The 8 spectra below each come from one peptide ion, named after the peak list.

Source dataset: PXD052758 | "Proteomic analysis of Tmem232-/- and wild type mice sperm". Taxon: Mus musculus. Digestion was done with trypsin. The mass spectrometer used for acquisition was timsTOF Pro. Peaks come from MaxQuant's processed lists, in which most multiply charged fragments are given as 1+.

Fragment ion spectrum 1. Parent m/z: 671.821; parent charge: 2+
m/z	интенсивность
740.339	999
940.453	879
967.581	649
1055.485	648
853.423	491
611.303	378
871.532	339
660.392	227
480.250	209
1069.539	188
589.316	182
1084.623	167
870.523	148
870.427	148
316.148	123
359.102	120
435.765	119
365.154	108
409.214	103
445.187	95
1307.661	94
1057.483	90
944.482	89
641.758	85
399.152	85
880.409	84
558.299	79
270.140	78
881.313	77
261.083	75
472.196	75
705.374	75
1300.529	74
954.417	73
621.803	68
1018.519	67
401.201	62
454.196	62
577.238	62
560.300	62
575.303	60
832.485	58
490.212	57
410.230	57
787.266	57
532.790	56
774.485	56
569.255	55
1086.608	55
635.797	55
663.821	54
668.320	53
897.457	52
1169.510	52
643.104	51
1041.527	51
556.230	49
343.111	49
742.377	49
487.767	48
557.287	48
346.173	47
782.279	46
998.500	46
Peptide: SSLDSIEMAYAR (0.99)
Mods: none; Neutral mass: 1341.627 Da
Ions assigned:
m/z 270.14: b3-H2O
m/z 316.15: int(SLD)
m/z 409.21: y3
m/z 472.20: b5-H2O
m/z 480.25: y4
m/z 490.21: b5
m/z 611.30: y5
m/z 740.34: y6
m/z 853.42: y7
m/z 940.45: y8
m/z 1055.49: y9

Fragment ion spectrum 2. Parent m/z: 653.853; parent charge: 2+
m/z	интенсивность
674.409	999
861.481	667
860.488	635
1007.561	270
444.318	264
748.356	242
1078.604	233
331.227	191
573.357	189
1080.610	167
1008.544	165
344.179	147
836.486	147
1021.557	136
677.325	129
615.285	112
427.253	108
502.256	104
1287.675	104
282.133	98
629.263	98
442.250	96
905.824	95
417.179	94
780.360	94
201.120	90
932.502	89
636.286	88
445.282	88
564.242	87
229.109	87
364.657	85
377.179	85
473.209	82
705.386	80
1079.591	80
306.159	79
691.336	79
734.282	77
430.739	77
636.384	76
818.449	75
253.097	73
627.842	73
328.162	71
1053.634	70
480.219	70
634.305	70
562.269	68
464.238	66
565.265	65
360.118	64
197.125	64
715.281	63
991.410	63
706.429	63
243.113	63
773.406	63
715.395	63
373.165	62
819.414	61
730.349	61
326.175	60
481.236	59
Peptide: EVAFWTELLAK (0.99)
Mods: none; Neutral mass: 1305.691 Da
Ions assigned:
m/z 201.12: a2
m/z 344.18: int(TEL)
m/z 417.18: int(WTE)
m/z 427.25: int(ELLA)
m/z 430.74: y7²⁺
m/z 444.32: y4
m/z 564.24: int(FWTE)
m/z 573.36: y5
m/z 615.29: b5-H2O
m/z 674.41: y6
m/z 860.49: y7
m/z 1007.56: y8
m/z 1078.60: y9

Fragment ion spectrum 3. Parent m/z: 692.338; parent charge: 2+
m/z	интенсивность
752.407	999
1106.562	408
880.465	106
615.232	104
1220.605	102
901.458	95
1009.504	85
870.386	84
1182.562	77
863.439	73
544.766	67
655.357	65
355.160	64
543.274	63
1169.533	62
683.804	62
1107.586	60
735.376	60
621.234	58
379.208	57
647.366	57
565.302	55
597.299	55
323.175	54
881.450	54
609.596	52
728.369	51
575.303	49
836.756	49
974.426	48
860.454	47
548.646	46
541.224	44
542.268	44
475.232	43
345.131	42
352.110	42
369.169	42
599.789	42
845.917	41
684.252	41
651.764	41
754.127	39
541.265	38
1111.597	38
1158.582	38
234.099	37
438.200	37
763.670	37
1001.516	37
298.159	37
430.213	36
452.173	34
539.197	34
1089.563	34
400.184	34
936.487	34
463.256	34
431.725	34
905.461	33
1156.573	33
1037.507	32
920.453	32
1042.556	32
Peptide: YNPEQPIYFGR (0.99)
Mods: none; Neutral mass: 1382.661 Da
Ions assigned:
m/z 355.16: int(PEQ)
m/z 379.21: y3
m/z 542.27: y4
m/z 615.23: b5-NH3
m/z 655.36: y5
m/z 735.38: y6-NH3
m/z 752.41: y6
m/z 863.44: y7-NH3
m/z 880.47: y7
m/z 1009.50: y8
m/z 1106.56: y9
m/z 1220.61: y10

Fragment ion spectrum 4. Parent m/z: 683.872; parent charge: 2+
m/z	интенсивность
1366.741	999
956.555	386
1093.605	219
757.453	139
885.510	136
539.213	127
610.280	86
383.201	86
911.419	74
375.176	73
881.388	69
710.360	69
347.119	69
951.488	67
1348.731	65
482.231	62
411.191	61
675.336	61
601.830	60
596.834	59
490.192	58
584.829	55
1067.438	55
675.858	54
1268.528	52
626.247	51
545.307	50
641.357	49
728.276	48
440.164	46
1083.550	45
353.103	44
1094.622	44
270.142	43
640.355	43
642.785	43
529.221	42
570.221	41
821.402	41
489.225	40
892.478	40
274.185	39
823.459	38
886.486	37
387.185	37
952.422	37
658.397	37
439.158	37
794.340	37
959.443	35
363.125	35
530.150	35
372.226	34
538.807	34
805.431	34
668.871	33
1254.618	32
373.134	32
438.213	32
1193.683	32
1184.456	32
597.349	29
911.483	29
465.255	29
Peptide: SSVHAQVLELQR (0.99)
Mods: none; Neutral mass: 1365.729 Da
Ions assigned:
m/z 383.20: a4
m/z 411.19: b4
m/z 482.23: b5
m/z 538.81: y9-NH3²⁺
m/z 545.31: y4
m/z 596.83: y10²⁺
m/z 610.28: b6
m/z 640.36: y11²⁺
m/z 641.36: y5-NH3
m/z 658.40: y5
m/z 757.45: y6
m/z 805.43: b8-NH3
m/z 885.51: y7
m/z 951.49: b9
m/z 956.56: y8
m/z 1093.61: y9
m/z 1366.74: parent

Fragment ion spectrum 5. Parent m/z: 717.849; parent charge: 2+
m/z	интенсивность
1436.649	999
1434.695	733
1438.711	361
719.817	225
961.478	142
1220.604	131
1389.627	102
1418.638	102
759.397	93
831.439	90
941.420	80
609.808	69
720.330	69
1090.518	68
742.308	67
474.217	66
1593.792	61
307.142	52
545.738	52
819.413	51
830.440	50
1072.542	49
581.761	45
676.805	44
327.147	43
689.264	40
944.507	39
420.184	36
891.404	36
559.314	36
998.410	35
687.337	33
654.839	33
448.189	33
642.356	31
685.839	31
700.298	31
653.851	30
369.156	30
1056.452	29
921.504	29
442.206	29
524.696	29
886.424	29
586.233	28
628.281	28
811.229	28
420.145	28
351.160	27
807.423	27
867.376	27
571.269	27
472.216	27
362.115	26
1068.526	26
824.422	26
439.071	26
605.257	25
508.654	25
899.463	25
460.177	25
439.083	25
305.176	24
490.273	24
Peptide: SEKEMAAEAEALR (0.90)
Mods: none; Neutral mass: 1433.683 Da
Ions assigned:
m/z 474.22: b4
m/z 559.31: y5
m/z 605.26: b5
m/z 609.81: y11²⁺
m/z 759.40: y7
m/z 830.44: y8
m/z 961.48: y9
m/z 1090.52: y10

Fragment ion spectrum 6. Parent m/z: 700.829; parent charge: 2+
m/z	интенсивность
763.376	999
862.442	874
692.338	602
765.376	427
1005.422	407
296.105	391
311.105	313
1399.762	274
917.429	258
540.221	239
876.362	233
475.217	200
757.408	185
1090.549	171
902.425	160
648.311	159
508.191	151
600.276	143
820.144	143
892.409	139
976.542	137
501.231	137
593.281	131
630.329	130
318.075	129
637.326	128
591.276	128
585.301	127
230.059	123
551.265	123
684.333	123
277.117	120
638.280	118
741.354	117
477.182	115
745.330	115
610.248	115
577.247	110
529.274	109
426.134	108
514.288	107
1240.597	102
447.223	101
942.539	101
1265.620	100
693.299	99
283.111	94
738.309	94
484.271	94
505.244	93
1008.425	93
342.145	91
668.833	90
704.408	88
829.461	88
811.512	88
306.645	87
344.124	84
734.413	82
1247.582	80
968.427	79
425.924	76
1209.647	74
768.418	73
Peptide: M[+15.9949]YDLVAGSQC[+57.0215]LK (0.90)
Mods: oxidation on M1 and carbamidomethylation on C10; Neutral mass: 1399.643 Da
Ions assigned:
m/z 283.11: a2
m/z 311.11: b2
m/z 426.13: b3
m/z 475.22: b4-CH4SO
m/z 638.28: b5
m/z 668.83: parent-CH4SO²⁺
m/z 692.34: y6
m/z 763.38: y7
m/z 862.44: y8
m/z 917.43: b9-CH4SO
m/z 1090.55: y10

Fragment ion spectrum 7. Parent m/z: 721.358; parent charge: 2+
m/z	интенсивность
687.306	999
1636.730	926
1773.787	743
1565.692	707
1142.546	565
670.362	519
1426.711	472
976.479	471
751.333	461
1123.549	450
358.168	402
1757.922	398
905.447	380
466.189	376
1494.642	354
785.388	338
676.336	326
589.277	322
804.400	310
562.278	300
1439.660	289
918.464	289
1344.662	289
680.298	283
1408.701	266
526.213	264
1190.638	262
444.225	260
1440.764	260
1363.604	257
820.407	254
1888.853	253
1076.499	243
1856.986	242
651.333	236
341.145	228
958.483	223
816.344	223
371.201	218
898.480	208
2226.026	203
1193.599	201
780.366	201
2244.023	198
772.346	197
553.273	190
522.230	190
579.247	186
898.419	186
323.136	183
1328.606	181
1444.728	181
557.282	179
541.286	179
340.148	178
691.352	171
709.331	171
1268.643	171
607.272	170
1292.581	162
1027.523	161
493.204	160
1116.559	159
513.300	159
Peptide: IWDELDLWHSK (0.90)
Mods: none; Neutral mass: 1440.701 Da
Ions assigned:
m/z 371.20: y3
m/z 557.28: y4
m/z 670.36: y5
m/z 772.35: b6
m/z 785.39: y6
m/z 898.48: y7
m/z 1027.52: y8
m/z 1142.55: y9
m/z 1328.61: y10

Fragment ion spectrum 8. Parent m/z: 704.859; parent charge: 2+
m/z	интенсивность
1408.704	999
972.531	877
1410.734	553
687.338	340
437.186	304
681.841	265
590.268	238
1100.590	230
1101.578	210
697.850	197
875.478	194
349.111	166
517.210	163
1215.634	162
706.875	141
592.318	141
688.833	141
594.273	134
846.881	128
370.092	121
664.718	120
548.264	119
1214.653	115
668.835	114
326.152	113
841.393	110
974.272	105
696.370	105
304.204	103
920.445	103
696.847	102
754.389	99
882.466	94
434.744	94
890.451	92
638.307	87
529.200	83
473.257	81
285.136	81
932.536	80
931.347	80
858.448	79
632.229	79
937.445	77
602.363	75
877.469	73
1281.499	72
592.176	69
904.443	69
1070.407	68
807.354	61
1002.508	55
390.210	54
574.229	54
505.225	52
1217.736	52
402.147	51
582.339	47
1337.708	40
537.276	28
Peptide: GHNQPC[+57.0215]LLVGTGR (0.99)
Mods: carbamidomethylation on C6; Neutral mass: 1407.703 Da
Ions assigned:
m/z 390.21: y4
m/z 437.19: b4
m/z 602.36: y6
m/z 807.35: b7
m/z 858.45: y8-NH3
m/z 875.48: y8
m/z 920.45: b8
m/z 972.53: y9
m/z 1100.59: y10
m/z 1408.70: parent